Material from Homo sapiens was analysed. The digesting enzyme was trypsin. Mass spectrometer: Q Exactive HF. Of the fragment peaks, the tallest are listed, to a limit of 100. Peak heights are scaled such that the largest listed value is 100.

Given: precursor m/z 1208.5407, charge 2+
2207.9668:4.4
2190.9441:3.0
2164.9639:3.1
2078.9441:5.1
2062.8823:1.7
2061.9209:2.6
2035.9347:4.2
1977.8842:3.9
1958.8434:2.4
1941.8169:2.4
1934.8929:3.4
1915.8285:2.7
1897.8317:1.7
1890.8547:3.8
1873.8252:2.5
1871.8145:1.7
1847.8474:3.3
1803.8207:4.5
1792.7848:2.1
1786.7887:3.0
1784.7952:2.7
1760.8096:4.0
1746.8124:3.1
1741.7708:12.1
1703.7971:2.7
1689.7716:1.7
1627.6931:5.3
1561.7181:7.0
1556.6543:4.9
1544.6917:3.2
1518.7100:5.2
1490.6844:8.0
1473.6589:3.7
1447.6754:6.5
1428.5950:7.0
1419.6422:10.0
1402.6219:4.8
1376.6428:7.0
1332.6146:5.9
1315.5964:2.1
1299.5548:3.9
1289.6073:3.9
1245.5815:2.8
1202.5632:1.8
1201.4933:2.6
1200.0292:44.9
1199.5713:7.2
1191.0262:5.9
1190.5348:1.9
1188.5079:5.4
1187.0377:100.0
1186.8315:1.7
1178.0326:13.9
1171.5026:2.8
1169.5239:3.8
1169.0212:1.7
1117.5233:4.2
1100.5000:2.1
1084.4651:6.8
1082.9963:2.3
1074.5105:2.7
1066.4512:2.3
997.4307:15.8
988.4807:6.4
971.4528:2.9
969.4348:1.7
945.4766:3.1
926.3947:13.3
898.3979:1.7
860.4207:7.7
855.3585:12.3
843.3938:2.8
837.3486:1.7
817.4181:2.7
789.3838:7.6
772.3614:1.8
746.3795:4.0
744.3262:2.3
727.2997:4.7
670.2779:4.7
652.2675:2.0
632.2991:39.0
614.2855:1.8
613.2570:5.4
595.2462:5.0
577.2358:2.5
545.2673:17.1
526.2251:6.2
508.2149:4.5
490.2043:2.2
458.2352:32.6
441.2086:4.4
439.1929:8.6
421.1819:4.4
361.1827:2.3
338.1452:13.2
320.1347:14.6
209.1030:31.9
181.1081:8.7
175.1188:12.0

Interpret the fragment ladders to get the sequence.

The precursor is at m/z 1208.5407, its charge is 2+, and its neutral mass is 2415.067 Da.

y series | from C-terminus | start H2O + H+ (19.018):
y1 175.1188: +156.1010 = R
y? 361.1827: +186.0639 = a gap that could be W, or A + D, or E + G
y? 458.2352: +97.0525 = P
y? 545.2673: +87.0321 = S
y? 632.2991: +87.0318 = S
y? 789.3838: +157.0847 = R(+0.98)
y? 860.4207: +71.0369 = A
y? 988.4807: +128.0600 = Q
y? 1117.5233: +129.0426 = E
y? 1245.5815: +128.0582 = Q
y? 1332.6146: +87.0331 = S
y? 1419.6422: +87.0276 = S
y? 1490.6844: +71.0422 = A
y? 1561.7181: +71.0337 = A
y? 1689.7716: +128.0535 = Q
y? 1746.8124: +57.0408 = G
y? 1803.8207: +57.0083 = G
y? 1890.8547: +87.0340 = S
y? 1977.8842: +87.0295 = S
y? 2078.9441: +101.0599 = T
y? 2207.9668: +129.0227 = E
Last y -> MH+ (whole peptide): 208.11 = a gap that could be A + H

b ladder from the N-terminus, baseline proton = 1.007:
b2 209.1030: +208.0957 = a gap that could be A + H
b3 338.1452: +129.0422 = E
b4 439.1929: +101.0477 = T
b5 526.2251: +87.0322 = S
b6 613.2570: +87.0319 = S
b7 670.2779: +57.0209 = G
b8 727.2997: +57.0218 = G
b9 855.3585: +128.0588 = Q
b10 926.3947: +71.0362 = A
b11 997.4307: +71.0360 = A
b12 1084.4651: +87.0344 = S
b13 1171.5026: +87.0375 = S
b14 1299.5548: +128.0522 = Q
b15 1428.5950: +129.0402 = E
b16 1556.6543: +128.0593 = Q
b17 1627.6931: +71.0388 = A
b19 1871.8145: +244.1214 = a gap that could be F + P, or L/I + M
b20 1958.8434: +87.0289 = S

Combined: <208.0957>ETSSGGQAASSQEQAR[+0.9840]SSP<186.0639>R. These steps give only the mass of each gap.

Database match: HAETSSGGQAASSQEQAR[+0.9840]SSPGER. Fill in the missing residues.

Gap 208.0957 -> HA (208.096)
Gap 186.0639 -> GE (186.064)
Total: 2415.065 Da calculated, 2415.067 Da from the precursor.

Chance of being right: 0.90
Annotation: 175.1188 y1, 181.1081 a2, 209.1030 b2, 320.1347 b3-H2O, 338.1452 b3, 361.1827 y3, 421.1819 b4-H2O, 439.1929 b4, 441.2086 y4-NH3, 458.2352 y4, 508.2149 b5-H2O, 526.2251 b5, 545.2673 y5, 595.2462 b6-H2O, 613.2570 b6, 614.2855 y6-H2O, 632.2991 y6, 652.2675 b7-H2O, 670.2779 b7, 727.2997 b8, 772.3614 y7-NH3, 789.3838 y7, 837.3486 b9-H2O, 843.3938 y8-NH3, 855.3585 b9, 860.4207 y8, 898.3979 a10, 926.3947 b10, 969.4348 a11, 971.4528 y9-NH3, 988.4807 y9, 997.4307 b11, 1066.4512 b12-H2O, 1084.4651 b12, 1100.5000 y10-NH3, 1117.5233 y10, 1171.5026 b13, 1200.0292 precursor-NH3++, 1245.5815 y11, 1299.5548 b14, 1315.5964 y12-NH3, 1332.6146 y12, 1402.6219 y13-NH3, 1419.6422 y13, 1428.5950 b15, 1473.6589 y14-NH3, 1490.6844 y14, 1544.6917 y15-NH3, 1556.6543 b16, 1561.7181 y15, 1627.6931 b17, 1689.7716 y16, 1746.8124 y17, 1786.7887 y18-NH3, 1803.8207 y18, 1871.8145 b19, 1873.8252 y19-NH3, 1890.8547 y19, 1941.8169 b20-NH3, 1958.8434 b20, 1977.8842 y20, 2061.9209 y21-NH3, 2078.9441 y21, 2190.9441 y22-NH3, 2207.9668 y22